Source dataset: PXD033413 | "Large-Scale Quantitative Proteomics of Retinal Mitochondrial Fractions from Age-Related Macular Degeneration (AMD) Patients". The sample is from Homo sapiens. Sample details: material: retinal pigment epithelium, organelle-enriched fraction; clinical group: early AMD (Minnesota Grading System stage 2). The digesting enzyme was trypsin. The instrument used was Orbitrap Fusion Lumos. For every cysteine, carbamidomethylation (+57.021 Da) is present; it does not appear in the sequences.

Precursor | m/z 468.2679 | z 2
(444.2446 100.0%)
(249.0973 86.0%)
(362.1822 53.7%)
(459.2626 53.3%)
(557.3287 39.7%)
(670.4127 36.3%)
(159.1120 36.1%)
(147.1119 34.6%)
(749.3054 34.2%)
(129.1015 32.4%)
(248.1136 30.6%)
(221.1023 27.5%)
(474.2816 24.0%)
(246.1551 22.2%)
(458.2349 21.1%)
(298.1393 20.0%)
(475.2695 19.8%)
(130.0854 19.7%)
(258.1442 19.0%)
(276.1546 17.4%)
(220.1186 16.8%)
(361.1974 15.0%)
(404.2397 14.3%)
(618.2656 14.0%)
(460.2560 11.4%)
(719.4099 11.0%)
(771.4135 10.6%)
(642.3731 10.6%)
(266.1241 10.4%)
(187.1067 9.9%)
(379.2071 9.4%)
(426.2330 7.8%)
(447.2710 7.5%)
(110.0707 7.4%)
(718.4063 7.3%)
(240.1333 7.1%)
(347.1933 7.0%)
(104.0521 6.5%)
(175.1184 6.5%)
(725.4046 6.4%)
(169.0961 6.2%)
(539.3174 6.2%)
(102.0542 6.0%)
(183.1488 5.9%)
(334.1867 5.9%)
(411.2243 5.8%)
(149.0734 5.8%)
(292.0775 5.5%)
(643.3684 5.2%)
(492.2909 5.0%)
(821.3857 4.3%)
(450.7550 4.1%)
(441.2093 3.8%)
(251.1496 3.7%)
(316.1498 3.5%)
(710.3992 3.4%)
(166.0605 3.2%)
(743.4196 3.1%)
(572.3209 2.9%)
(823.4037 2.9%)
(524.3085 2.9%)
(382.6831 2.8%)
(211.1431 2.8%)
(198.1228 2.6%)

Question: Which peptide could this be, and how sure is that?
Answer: QHILPAEK
How sure: 99%
Next best: none in contention

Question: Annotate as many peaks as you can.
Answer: 102.0542 imm. E, 110.0707 imm. H, 129.1015 y1-H2O+, 130.0854 y1-NH3+, 147.1119 y1+, 169.0961 internal PA, 183.1488 internal LP-CO, 211.1431 internal LP, 248.1136 b2-H2O+, 249.0973 b2-NH3+, 251.1496 internal HI, 258.1442 y2-H2O+, 266.1241 b2+, 276.1546 y2+, 298.1393 internal PAE, 347.1933 y3+, 361.1974 b3-H2O+, 362.1822 b3-NH3+, 379.2071 b3+, 404.2397 y7++, 411.2243 internal LPAE, 426.2330 y4-H2O+, 444.2446 y4+, 459.2626 parent-H2O++, 474.2816 b4-H2O+, 475.2695 b4-NH3+, 492.2909 b4+, 539.3174 y5-H2O+, 557.3287 y5+, 572.3209 b5-NH3+, 642.3731 b6-H2O+, 670.4127 y6+, 771.4135 b7-H2O+

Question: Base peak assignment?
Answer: mz=444.2446; ion=y4+; description=the last 4 residues (PAEK), charge 1+

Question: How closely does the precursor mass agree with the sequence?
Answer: Referenced to the computed m/z of 468.2691, the error is -2.5 ppm.

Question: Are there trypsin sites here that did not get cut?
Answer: Missed cleavages: none.